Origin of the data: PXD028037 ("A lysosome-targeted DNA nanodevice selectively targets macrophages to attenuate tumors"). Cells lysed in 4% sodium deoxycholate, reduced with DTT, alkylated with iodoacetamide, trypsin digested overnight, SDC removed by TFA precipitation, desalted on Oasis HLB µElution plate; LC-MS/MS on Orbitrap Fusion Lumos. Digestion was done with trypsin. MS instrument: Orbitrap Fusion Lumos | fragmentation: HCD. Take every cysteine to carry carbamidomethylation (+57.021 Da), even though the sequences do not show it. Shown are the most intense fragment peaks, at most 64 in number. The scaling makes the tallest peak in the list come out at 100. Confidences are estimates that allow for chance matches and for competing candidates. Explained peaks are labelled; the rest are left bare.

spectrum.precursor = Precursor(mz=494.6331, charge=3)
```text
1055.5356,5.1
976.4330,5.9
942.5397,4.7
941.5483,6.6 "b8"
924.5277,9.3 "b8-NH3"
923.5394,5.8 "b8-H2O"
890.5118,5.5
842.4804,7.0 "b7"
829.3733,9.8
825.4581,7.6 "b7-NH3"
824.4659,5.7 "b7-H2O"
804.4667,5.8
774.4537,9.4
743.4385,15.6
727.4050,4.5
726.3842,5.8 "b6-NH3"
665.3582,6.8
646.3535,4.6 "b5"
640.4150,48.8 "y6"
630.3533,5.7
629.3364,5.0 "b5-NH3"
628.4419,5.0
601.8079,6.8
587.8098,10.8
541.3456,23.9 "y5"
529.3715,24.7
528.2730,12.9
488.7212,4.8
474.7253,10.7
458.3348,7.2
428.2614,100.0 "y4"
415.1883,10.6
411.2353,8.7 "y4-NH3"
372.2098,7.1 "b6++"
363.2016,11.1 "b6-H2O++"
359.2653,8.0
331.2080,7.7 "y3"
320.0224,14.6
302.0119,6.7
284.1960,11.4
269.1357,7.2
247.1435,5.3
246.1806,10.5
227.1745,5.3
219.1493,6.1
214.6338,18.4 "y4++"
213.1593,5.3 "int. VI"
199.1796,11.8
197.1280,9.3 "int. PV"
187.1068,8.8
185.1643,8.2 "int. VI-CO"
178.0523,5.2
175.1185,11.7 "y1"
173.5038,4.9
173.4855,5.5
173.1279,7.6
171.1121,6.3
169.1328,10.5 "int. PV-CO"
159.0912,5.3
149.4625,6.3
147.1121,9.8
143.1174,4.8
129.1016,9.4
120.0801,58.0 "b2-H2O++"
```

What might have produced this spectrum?
QKLFEPVVIPVGR [99%]

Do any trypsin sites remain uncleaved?
1 missed: after K2.

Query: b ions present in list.
b5, b6, b7 and b8.

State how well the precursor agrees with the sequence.
The calculated value is m/z 494.6328, and the resulting error is +0.6 ppm.

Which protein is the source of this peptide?
Neutrophil cytosol factor 2 (Ncf2, O70145), residues 169 to 181.